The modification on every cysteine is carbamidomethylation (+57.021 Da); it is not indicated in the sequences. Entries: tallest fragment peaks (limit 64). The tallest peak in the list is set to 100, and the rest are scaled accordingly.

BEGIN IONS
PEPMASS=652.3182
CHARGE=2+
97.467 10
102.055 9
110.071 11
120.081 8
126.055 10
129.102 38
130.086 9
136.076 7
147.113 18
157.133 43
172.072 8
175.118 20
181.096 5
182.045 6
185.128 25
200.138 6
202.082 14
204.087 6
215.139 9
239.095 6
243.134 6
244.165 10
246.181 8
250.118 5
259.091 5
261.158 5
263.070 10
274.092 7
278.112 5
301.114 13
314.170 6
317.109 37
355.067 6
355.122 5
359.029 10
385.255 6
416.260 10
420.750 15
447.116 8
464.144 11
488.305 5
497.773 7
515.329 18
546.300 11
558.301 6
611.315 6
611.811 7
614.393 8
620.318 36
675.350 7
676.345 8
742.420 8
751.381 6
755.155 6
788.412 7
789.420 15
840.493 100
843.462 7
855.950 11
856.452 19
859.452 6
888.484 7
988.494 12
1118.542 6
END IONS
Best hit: SNDM[+15.9949]PEVVQLR
Certainty: 99%
Runners-up: none in contention
Monoisotopic mass: 1302.6238 Da; Precursor error: -1.5 ppm; Bonds covered: 7 of 10; Source protein: Protein FAM13B (FAM13B, Q9NYF5); Position in protein: 258-268; Species: Homo sapiens; Residues the ladder does not order: S1-N2, P5-E6, Q9-L10
Peak annotations:
immonium E	102.055
y1	175.118
b2	202.082
b3	317.109
y3	416.260
y7 2+	420.750
b4-NH3	447.116
b4	464.144
y4	515.329
y5	614.393
precursor-CH4SO 2+	620.318
y7	840.493

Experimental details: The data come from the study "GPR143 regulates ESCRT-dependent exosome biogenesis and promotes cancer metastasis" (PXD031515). Species of origin: Homo sapiens. Instrument | Q Exactive.